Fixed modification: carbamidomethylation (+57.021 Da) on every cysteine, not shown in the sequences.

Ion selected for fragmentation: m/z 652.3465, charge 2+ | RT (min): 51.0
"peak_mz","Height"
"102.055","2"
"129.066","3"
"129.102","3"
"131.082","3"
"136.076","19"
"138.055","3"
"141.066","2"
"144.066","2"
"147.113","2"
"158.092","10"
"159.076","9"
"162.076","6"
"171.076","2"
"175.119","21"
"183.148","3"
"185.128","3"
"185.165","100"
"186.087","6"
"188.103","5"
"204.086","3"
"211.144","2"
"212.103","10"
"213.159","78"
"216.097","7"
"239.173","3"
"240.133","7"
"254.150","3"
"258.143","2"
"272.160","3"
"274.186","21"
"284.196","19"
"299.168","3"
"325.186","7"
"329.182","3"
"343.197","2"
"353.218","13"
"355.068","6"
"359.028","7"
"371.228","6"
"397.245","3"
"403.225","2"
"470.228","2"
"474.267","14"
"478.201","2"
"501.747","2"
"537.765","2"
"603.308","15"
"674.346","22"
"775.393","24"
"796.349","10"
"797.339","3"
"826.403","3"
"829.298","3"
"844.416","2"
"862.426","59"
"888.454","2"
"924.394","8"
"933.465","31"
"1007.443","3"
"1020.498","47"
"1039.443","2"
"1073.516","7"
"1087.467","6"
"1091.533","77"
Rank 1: VLASASTAEAEVR, 99%
PTMs: none
Formula: C54H94N16O21
Calculated mass: 1302.6779 Da
Matched intensity: 78%
Matched peaks:
E immonium: 102.06
int(AS-CO): 131.08
int(AS-H2O): 141.07
y1-NH3+: 158.09
int(AS): 159.08
y1+: 175.12
int(LA): 185.13
a2+: 185.17
b2+: 213.16
int(LAS-H2O): 254.15
int(LAS): 272.16
y2+: 274.19
b3+: 284.20
int(LASA): 343.20
b4-H2O+: 353.22
b4+: 371.23
y3+: 403.23
y4+: 474.27
y10-H2O++: 501.75
y5+: 603.31
y6+: 674.35
y7+: 775.39
y8-H2O+: 844.42
y8+: 862.43
y9+: 933.47
y10+: 1020.50
y11-H2O+: 1073.52
y11+: 1091.53

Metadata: Protease for the digest: trypsin. The spectra come from Q Exactive HF, and fragmentation was by HCD.